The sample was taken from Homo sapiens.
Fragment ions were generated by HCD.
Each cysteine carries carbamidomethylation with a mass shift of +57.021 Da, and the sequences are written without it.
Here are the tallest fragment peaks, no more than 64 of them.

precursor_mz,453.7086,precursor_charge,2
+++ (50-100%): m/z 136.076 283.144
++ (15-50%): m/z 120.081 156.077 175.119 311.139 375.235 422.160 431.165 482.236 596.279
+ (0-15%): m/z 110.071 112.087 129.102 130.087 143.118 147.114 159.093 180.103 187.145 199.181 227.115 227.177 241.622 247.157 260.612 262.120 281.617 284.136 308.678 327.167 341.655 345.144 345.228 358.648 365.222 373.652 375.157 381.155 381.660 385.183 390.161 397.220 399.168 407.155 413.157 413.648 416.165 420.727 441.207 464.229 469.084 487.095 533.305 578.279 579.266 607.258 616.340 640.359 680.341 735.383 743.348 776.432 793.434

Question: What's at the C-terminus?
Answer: Histidine (H)

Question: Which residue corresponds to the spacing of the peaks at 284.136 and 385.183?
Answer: With a residue mass of 101.048, threonine (T) matches the gap of 101.047.

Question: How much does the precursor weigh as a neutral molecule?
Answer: From (m/z − 1.00728) × 2 we get 905.403 Da.

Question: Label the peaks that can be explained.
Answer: 110.071 imm. H; 120.081 imm. F; 136.076 imm. Y; 156.077 y1; 227.115 y2; 241.622 y5(2+); 262.120 internal FN; 283.144 a2; 284.136 y3; 311.139 b2; 327.167 internal PTGA; 385.183 y4; 464.229 y5-H2O; 482.236 y5; 596.279 y6; 743.348 y7

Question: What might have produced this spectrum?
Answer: YFNPTGAH, near certain